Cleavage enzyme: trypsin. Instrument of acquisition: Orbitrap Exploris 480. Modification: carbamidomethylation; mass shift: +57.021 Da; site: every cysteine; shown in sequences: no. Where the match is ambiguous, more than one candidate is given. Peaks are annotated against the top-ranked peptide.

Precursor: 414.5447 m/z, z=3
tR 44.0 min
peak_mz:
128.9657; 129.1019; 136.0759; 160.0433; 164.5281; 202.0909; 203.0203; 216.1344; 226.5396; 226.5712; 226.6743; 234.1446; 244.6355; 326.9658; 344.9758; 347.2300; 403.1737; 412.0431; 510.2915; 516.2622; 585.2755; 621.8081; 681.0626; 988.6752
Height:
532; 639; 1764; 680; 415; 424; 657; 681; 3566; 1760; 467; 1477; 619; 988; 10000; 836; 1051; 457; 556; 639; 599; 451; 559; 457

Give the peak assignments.
y2 +SK = 234.14; y3 +L = 347.23; y4 +Y = 510.29; b3 +MRD = 403.17; b3^2 = 202.09; b4 +I = 516.26; y1-H2O = 129.10; y2-H2O = 216.13; b5-H2O = 585.28; imm(Y) = 136.08

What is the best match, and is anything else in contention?
MRDISEYLSK (99%)